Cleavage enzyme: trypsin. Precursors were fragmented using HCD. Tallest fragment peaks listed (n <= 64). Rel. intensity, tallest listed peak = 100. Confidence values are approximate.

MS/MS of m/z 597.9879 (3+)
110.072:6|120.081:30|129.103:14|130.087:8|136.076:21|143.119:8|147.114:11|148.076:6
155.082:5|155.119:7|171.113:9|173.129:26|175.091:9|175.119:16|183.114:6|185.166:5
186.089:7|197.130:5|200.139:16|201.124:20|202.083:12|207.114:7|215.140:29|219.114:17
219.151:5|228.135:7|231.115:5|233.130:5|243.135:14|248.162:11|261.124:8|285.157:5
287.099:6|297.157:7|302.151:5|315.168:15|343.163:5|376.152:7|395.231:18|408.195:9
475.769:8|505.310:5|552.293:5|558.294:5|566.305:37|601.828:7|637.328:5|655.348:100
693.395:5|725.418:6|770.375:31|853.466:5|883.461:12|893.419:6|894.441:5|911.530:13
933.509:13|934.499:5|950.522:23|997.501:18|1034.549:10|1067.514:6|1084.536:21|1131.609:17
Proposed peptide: EIVFTAPTGEEITTKR, probability 0.90
Molecular formula: C79H130N20O27
Calculated monoisotopic mass: 1790.9414 Da
Precursor error: +0.2 ppm
Share of listed intensity explained: 22%
Residues whose order the peaks leave open: E1-I2, V3-T5, G9-I12, T13-K15
Fragment matches:
110.072:6 (unassigned)|120.081:30 (imm(F))|129.103:14 (unassigned)|130.087:8 (unassigned)|136.076:21 (unassigned)|143.119:8 (unassigned)|147.114:11 (unassigned)|148.076:6 (unassigned)
155.082:5 (unassigned)|155.119:7 (unassigned)|171.113:9 (unassigned)|173.129:26 (unassigned)|175.091:9 (unassigned)|175.119:16 (y(1))|183.114:6 (unassigned)|185.166:5 (unassigned)
186.089:7 (unassigned)|197.130:5 (unassigned)|200.139:16 (unassigned)|201.124:20 (unassigned)|202.083:12 (unassigned)|207.114:7 (unassigned)|215.140:29 (a(2))|219.114:17 (unassigned)
219.151:5 (unassigned)|228.135:7 (unassigned)|231.115:5 (unassigned)|233.130:5 (unassigned)|243.135:14 (b(2))|248.162:11 (unassigned)|261.124:8 (unassigned)|285.157:5 (unassigned)
287.099:6 (unassigned)|297.157:7 (unassigned)|302.151:5 (unassigned)|315.168:15 (unassigned)|343.163:5 (unassigned)|376.152:7 (unassigned)|395.231:18 (unassigned)|408.195:9 (unassigned)
475.769:8 (unassigned)|505.310:5 (y(4))|552.293:5 (unassigned)|558.294:5 (unassigned)|566.305:37 (y(10)^2+)|601.828:7 (y(11)^2+)|637.328:5 (unassigned)|655.348:100 (unassigned)
693.395:5 (unassigned)|725.418:6 (unassigned)|770.375:31 (unassigned)|853.466:5 (unassigned)|883.461:12 (unassigned)|893.419:6 (unassigned)|894.441:5 (unassigned)|911.530:13 (unassigned)
933.509:13 (y(8))|934.499:5 (unassigned)|950.522:23 (unassigned)|997.501:18 (unassigned)|1034.549:10 (y(9))|1067.514:6 (unassigned)|1084.536:21 (unassigned)|1131.609:17 (y(10))